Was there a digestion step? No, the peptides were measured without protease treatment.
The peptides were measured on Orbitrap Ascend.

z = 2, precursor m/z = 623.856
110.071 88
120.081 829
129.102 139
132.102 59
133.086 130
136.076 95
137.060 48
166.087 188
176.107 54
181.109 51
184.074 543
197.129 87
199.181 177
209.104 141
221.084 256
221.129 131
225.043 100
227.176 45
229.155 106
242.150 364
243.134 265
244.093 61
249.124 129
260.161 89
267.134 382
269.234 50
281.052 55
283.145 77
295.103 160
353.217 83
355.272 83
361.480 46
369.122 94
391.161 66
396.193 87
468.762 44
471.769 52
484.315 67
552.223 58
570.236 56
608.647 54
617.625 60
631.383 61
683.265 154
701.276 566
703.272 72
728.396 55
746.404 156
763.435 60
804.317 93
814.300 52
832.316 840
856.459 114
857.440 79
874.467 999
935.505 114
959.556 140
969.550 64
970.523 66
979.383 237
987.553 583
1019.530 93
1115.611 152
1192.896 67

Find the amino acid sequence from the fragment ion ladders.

The precursor ion at m/z 623.856 carries charge 2+, so its neutral mass is 1245.697 Da.

Reading from the N-terminal end, the b series starts at a proton (1.007):
b(n) 355.272: +354.265 = an unread stretch
b(n) 484.315: +129.043 = E
b(n) 631.383: +147.068 = F
b(n) 746.404: +115.021 = D
b(n) 874.467: +128.063 = Q
b(n) 987.553: +113.086 = L/I
b(n) 1115.611: +128.058 = Q
End of the b ladder to MH+ - H2O: 113.08 = L/I

Reading, N- to C-terminus: {354.265}EFDQLQL (unresolved stretches are given as masses). L stands for leucine or isoleucine, which have the same mass.

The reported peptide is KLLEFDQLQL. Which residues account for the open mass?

The gap of 354.265 is KLL, calculated 354.263.
Whole peptide: calculated 1245.697 Da, measured 1245.697.

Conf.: confident, 99%
Labelled peaks:
874.47: b7
120.08: Imm-F
987.55: b8
242.15: y2-H2O
243.13: y2-NH3
746.40: b6
1115.61: b9
959.56: a8
856.46: b7-H2O
260.16: y2
355.27: b3
857.44: b7-NH3
484.32: b4
391.16: FDQ internal
970.52: b8-NH3
969.55: b8-H2O
631.38: b5
132.10: y1
728.40: b6-H2O
Probable second peptide in the scan: HAMETMMFTF (2+, m/z 623.26): y1 166.09, b2 209.10, y2 267.13, b5 570.24, b6 701.28, b7 832.32, b8 979.38